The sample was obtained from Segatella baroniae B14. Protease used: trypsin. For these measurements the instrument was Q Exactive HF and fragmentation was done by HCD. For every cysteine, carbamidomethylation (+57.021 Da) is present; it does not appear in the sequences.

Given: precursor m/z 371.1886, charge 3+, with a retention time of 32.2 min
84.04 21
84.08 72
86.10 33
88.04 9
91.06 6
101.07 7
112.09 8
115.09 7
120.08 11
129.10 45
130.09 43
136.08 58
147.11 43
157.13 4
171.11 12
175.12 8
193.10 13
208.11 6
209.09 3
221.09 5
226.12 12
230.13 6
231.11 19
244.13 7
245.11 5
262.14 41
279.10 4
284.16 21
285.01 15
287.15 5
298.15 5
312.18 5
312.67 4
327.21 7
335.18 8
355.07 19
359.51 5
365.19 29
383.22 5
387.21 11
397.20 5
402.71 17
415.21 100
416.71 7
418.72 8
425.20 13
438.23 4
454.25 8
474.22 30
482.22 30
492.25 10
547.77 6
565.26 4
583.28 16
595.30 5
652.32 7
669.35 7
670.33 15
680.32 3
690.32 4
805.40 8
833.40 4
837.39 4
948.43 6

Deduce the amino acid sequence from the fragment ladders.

Precursor m/z = 371.1886, charge = 3+, neutral mass = 1110.544 Da.

y ladder as read from the C-terminus, with water plus a proton (19.018) as the base:
y1 147.11: +128.09 = K
y2 262.14: +115.03 = D
y3 425.20: +163.06 = Y
y4 482.22: +57.02 = G
y5 583.28: +101.06 = T
y6 680.32: +97.04 = P
Interval from the last y ion to the full peptide (MH+): 431.23 = a gap (residues unknown)

Combined: [431.23 Da]PTGYDK. These steps give only the mass of each gap.

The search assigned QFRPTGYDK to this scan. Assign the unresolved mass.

QFR weighs 431.228, for the gap of 431.23.
Total: 1110.546 Da calculated, 1110.544 Da from the precursor.

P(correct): 99%
Annotation: immonium Q-17 at 84.04, immonium K-17 at 84.08, immonium D at 88.04, a1 at 101.07, immonium R-17 at 112.09, immonium F at 120.08, y1-18 at 129.10, y1-17 at 130.09, immonium Y at 136.08, y1 at 147.11, int GY-28 at 193.10, b3-17^2+ at 208.11, int GY at 221.09, y2-18 at 244.13, y2-17 at 245.11, y2 at 262.14, int YD at 279.10, b6-18^2+ at 335.18, prec-18^3+ at 365.19, b3-17 at 415.21, b7-18^2+ at 416.71, y7^2+ at 418.72, y3 at 425.20, b8-18^2+ at 474.22, y4 at 482.22, y8^2+ at 492.25, y5-18 at 565.26, y5 at 583.28, b6-18 at 669.35, b6-17 at 670.33, y6 at 680.32, b7-17 at 833.40, b8-17 at 948.43